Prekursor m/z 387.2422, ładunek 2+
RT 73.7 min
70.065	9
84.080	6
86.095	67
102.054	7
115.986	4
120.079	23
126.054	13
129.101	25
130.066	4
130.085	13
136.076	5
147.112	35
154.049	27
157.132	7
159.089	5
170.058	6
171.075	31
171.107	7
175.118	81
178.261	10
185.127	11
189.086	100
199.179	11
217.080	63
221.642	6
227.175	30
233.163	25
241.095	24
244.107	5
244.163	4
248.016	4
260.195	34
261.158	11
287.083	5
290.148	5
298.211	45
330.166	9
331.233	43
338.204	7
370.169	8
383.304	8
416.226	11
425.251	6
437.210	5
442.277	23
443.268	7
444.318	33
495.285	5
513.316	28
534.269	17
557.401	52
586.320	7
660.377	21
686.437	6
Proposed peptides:
1) SELLAIK, 0.80
2) SELIALK, 0.20
The I/L forms fit the peaks equally well.
Measured neutral mass: 772.470 Da
Fragment annotation, taking the likeliest candidate: a2 = 189.086 | imm(L/I) = 86.095 | b2 = 217.080 | y5 = 557.401 | internal LLA = 298.211 | y3 = 331.233 | y1 = 147.112 | y2 = 260.195 | y4 = 444.318 | internal LL = 227.175 | y1-H2O = 129.101 | y1-NH3 = 130.085 | internal LL-CO = 199.179 | internal LA = 185.127 | b3 = 330.166 | internal LA-CO = 157.132 | imm(E) = 102.054 | imm(K-NH3) = 84.080 | y6 = 686.437

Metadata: Conditions of this sample: organism: Saccharomyces cerevisiae. For digestion, trypsin was used. Ion dissociation was performed by HCD.